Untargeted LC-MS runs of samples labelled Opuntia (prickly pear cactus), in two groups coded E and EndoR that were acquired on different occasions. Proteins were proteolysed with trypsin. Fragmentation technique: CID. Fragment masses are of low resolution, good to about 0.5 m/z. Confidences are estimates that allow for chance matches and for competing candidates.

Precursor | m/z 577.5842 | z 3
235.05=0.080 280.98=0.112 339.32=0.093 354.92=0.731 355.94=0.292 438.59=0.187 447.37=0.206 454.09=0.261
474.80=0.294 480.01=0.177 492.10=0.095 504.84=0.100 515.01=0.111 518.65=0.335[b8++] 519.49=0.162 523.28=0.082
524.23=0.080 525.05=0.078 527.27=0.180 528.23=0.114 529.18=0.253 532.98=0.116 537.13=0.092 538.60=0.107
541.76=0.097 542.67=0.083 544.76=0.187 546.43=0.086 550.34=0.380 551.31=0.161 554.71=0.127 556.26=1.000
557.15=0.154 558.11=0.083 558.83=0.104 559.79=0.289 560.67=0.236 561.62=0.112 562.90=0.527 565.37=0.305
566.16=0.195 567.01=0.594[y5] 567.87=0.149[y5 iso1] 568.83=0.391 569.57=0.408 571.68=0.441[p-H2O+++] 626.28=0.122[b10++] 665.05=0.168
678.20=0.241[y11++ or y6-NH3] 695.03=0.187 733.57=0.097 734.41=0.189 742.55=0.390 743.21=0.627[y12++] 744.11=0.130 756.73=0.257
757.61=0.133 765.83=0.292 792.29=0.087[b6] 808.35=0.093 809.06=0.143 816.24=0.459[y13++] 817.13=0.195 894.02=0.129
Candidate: VM[Oxidation]ERPYDEQSGM[Oxidation]EK (99%)
Formula: C70H111N19O28S2
Mass error: +1.2 ppm
Matched intensity: 21%
Bond coverage: 6 of 13
Precursor neutral mass: 1729.731 Da